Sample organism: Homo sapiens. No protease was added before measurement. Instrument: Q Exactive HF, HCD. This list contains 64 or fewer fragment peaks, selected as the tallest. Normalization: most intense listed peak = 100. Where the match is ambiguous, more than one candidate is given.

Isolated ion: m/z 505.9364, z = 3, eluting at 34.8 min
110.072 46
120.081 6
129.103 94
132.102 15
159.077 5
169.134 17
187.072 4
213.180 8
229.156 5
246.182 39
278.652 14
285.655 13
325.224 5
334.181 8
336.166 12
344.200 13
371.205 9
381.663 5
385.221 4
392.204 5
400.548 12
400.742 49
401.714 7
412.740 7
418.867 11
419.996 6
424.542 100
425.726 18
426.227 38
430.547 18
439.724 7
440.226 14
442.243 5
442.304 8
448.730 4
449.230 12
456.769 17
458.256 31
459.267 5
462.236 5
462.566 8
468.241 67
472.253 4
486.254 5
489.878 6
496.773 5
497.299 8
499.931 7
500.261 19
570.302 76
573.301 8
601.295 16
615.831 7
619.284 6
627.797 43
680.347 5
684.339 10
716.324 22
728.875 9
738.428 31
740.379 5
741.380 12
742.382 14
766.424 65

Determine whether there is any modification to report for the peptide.
No, none to report.

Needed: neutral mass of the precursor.
That works out to 1514.787 Da: (m/z − 1.00728) × 3.

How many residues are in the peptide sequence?
The peptide has 12 residues.

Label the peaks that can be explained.
132.102  y1
400.742  y6++
458.256  y7++
615.831  y10++
680.347  y11++
385.221  b3
472.253  b4
601.295  b5
716.324  b6
627.797  b10-NH3++
684.339  b11-NH3++
573.301  a5
499.931  parent-H2O+++
500.261  parent-NH3+++

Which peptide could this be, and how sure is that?
REVSEDRRQDLL
Chance of being right: 99%

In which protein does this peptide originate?
Epiplakin (EPPK1, P58107), residues 2461 to 2472.

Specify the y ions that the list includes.
y1, y6, y7, y10 and y11.